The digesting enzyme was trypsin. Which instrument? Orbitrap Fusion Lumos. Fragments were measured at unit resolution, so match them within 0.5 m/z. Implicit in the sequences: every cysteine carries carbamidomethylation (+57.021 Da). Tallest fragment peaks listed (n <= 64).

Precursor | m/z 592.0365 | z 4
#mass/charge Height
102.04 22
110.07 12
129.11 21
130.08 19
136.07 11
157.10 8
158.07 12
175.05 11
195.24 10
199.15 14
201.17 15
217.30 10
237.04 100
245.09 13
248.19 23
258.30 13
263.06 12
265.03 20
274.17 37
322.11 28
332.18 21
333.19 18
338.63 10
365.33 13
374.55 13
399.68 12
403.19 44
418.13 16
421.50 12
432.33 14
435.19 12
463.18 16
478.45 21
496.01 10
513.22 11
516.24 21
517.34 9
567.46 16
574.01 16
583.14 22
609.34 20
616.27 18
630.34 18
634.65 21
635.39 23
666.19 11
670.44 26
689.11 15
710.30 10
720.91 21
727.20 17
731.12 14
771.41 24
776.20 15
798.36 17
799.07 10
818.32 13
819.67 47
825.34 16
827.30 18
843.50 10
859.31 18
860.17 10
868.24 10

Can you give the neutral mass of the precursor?
2364.117 Da = 4 × (m/z − 1.00728).

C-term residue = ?
Lysine, i.e. K.

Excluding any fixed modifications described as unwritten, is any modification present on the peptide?
Yes, it bears oxidation on M5.

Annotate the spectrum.
ion	m/z
y2+ +TK	248.19
y4+ +AI	432.33
y7+ +EHE	827.30
y12++	670.44
y13++ +T	720.91
y14++ +T	771.41
y15++ +P	819.67
b2+ +TY	265.03
b6+	727.20
a2+	237.04
Imm-H	110.07
Imm-Y	136.07

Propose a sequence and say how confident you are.
  TYAEM[Oxidation]DPTTAALEKEHEAITK (confidence 0.99)

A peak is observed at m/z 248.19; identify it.
The ion at m/z 248.19 is y2+, corresponding to the last 2 residues (TK), charge 1+.

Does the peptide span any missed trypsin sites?
The enzyme failed to cut after K14, giving a count of 1.

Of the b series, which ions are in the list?
b2 and b6.

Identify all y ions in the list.
y2, y4, y7, y12, y13, y14 and y15.